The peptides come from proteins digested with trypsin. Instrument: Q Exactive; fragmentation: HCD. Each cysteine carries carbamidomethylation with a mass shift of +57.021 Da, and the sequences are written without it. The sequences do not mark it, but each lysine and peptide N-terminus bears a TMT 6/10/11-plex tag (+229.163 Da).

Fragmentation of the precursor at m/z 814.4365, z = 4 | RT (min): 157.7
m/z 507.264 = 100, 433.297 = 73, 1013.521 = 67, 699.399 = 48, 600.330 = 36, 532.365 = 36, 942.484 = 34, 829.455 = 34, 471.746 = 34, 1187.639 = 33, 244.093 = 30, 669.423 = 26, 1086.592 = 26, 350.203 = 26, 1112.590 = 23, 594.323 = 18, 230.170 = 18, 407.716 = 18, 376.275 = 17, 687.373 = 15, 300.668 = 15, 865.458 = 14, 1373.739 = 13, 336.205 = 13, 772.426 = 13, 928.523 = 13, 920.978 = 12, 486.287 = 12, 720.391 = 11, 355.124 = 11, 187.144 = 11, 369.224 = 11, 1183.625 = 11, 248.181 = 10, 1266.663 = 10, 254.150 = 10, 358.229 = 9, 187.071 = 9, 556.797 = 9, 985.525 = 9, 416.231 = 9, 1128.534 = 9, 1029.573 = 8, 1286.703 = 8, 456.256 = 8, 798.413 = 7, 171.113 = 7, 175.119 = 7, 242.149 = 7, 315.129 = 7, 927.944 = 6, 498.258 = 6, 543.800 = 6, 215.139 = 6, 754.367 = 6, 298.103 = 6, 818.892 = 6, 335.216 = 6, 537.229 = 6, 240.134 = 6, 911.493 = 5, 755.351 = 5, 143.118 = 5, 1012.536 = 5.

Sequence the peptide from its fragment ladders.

The neutral mass is 3253.717 Da for the 4+ precursor at m/z 814.4365.

y ions, from the C-terminus, starting at water plus a proton (19.018):
y1 376.275: +357.257 = K(+229.16)
y2 433.297: +57.022 = G
y3 532.365: +99.068 = V
y4 669.423: +137.058 = H
y5 829.455: +160.032 = C(+57.02)
y6 928.523: +99.068 = V
y7 1029.573: +101.050 = T
y8 1086.592: +57.019 = G
y9 1187.639: +101.047 = T
y10 1286.703: +99.064 = V
y11 1373.739: +87.036 = S
What remains between the final y ion and the whole peptide (MH+)? 1880.99 = unidentified residues

The b-ion series, read from the N-terminus, with a start of 1.007 (one proton):
b1 358.229: +357.222 = Q with the terminal +229.16
b2 486.287: +128.058 = Q
b3 600.330: +114.043 = N
b4 699.399: +99.069 = V
b6 942.484: +243.085 = a gap, perhaps D + Q, or E + N, or G + W
b7 1013.521: +71.037 = A
b8 1112.590: +99.069 = V
b9 1183.625: +71.035 = A

Across the two ladders, b 1183.625 to the complement of y 1373.739: 698.37 = unidentified residues

Combined: QQNV[243.085 Da]AVA[698.37 Da]SVTGTVCHVGK. These steps give only the mass of each gap.

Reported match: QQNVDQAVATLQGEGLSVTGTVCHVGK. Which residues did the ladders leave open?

243.085: DQ, 243.086 by calculation
698.37: TLQGEGL, 698.360 by calculation
Its calculated mass is 3253.713 Da, and the precursor gives 3253.717.

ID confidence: high
Identified fragments: int(AV-CO) at 143.118, int(AV) at 171.113, int(GE) at 187.071, int(TL-CO) at 187.144, int(TL) at 215.139, whole tag at 230.170, int(LQ) at 242.149, int(DQ) at 244.093, int(DQA) at 315.129, y4^2 at 335.216, b1 at 358.229, y1 at 376.275, y2 at 433.297, y6-NH3^2 at 456.256, b2 at 486.287, y3 at 532.365, y8^2 at 543.800, y9^2 at 594.323, b3 at 600.330, y4 at 669.423, y11^2 at 687.373, b4 at 699.399, y13^2 at 772.426, y5 at 829.455, y15^2 at 865.458, y6-NH3 at 911.493, y16-NH3^2 at 920.978, y6 at 928.523, b6 at 942.484, a7 at 985.525, y7-NH3 at 1012.536, b7 at 1013.521, y7 at 1029.573, y8 at 1086.592, b8 at 1112.590, b9 at 1183.625, y9 at 1187.639, b10-H2O at 1266.663, y10 at 1286.703, y11 at 1373.739